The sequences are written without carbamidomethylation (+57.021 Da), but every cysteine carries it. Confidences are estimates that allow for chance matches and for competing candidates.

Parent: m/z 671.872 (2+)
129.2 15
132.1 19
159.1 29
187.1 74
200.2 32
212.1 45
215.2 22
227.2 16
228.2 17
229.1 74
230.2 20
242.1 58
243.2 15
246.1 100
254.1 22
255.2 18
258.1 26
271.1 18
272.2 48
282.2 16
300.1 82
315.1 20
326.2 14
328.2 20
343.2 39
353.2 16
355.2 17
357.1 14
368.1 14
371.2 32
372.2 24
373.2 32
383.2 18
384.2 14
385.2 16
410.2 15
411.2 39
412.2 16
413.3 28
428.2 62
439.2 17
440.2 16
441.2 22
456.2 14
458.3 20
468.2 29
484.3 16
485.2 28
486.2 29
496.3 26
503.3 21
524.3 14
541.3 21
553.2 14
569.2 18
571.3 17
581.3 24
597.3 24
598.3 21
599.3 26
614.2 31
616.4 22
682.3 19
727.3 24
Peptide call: GELQWLLTGVNI (99%)
Calculated monoisotopic mass: 1341.7293 Da | Intensity explained: 43% | Bonds covered: 8 of 11 | Protein match: 6-phosphogluconolactonase (pgl, Q118T7) | Organism: Trichodesmium erythraeum | Observed mass: 1341.729 Da | Order not fixed by the main ion series: G1-E2, T8-V10
Explained peaks: 132.1: y1, 159.1: imm. W, 187.1: b2, 228.2: y2-H2O, 246.1: y2, 272.2: a3, 282.2: b3-H2O, 300.1: b3, 328.2: y3-NH3, 385.2: y4-NH3, 410.2: b4-H2O, 411.2: b4-NH3, 428.2: b4, 485.2: y5-H2O, 486.2: y5-NH3, 503.3: y5, 597.3: b5-NH3, 599.3: y6-NH3, 614.2: b5, 616.4: y6, 727.3: b6

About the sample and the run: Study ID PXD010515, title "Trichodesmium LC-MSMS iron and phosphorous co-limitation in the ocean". Sample source (organism): Trichodesmium erythraeum IMS101. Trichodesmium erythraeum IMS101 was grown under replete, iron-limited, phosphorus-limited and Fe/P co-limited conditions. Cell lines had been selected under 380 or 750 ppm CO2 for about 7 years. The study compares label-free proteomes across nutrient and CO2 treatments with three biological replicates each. Recorded for this sample: strain: IMS101. The proteins were cleaved with trypsin. Note that the instrument was Orbitrap Fusion. Expect fragment mass errors of up to 0.5 m/z.